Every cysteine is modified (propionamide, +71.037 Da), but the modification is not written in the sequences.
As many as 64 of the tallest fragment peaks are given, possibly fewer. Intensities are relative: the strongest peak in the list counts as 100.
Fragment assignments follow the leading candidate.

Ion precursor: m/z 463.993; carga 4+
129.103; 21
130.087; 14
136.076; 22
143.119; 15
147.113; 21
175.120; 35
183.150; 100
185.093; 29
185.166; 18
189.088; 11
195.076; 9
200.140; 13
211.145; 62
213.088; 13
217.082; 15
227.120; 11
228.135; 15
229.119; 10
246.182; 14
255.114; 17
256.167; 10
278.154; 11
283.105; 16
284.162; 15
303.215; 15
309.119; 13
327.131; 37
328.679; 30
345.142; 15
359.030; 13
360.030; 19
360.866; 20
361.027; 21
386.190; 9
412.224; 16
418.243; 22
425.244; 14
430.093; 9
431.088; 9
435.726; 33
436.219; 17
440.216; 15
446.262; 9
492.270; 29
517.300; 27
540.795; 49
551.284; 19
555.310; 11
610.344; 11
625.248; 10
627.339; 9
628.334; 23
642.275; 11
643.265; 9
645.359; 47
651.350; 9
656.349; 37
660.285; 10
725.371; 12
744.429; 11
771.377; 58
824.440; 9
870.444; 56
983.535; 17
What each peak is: 175.120 (y1 +R) | 303.215 (y2 +K) | 418.243 (y3 +S[Formyl]) | 278.154 (y4(2+) +H) | 656.349 (y5 +T) | 328.679 (y5(2+)) | 771.377 (y6 +D) | 386.190 (y6(2+)) | 870.444 (y7 +V) | 435.726 (y7(2+)) | 983.535 (y8 +L) | 492.270 (y8(2+)) | 540.795 (y9(2+) +P) | 360.866 (y9(3+)) | 345.142 (b3 +ETN) | 660.285 (b6 +LDS) | 213.088 (b2-18) | 327.131 (b3-18) | 440.216 (b4-18) | 642.275 (b6-18) | 643.265 (b6-17) | 183.150 (internal LP-28) | 189.088 (internal DT-28) | 200.140 (internal NL-28) | 211.145 (internal LP) | 217.082 (internal DT) | 228.135 (internal NL) | 229.119 (internal LD) | 425.244 (internal PLVD)
Putative peptide: ETNLDSLPLVDTHS[Formyl]KR (prob. 85%)
Modifications: formylation on S14; Chemical formula: C78H129N23O29; Calculated mass: 1851.9327 Da; Source protein: Vimentin (VIM, P08670); Taxon: Homo sapiens; Precursor neutral mass: 1851.943 Da; Residues the ladder does not order: E1-N3, L4-S6

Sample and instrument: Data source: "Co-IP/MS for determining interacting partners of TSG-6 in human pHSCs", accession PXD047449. The sample derives from Homo sapiens. Recorded for this sample: material: primary hepatic stellate cells; treatment: vehicle (PBS); time: 1 h; extract: anti-His tag co-immunoprecipitation. Protein digestion was performed with trypsin. Acquisition details: instrument Orbitrap Fusion, fragmentation HCD.